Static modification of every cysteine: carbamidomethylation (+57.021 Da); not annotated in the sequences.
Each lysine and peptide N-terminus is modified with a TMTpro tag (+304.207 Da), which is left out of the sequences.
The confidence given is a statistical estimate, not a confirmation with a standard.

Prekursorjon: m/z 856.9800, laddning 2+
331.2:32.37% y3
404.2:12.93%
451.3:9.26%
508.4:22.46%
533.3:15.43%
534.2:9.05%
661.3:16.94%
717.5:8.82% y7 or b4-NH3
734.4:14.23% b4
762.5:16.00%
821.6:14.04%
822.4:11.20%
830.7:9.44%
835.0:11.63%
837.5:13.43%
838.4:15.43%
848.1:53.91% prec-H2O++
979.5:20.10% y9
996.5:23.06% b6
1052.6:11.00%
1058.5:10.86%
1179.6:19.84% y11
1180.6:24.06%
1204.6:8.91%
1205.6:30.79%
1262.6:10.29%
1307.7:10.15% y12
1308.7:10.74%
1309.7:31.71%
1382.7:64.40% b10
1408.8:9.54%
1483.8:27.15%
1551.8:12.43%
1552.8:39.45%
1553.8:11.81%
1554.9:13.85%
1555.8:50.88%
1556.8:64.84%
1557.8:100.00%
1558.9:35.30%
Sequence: TQTVYVSALDGVR, probability 90%
Chemical formula: C69[13C]7H126N18[15N]2O24
Monoisotopic mass: 1711.9429 Da
Backbone bonds with an ion: 5 of 12
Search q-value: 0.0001
Protein match: Peptidase S8/S53 domain-containing protein (KY5_3092, A0A291Q8I4)
Observed mass: 1711.945 Da

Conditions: The origin of the sample is Streptomyces formicae. Recorded for this sample: material: whole-cell biomass; medium: SFM agar; time: 5 days growth. Proteolysis was carried out with trypsin. Run on Orbitrap Eclipse, fragmented with CID. Fragment masses are of low resolution, good to about 0.5 m/z.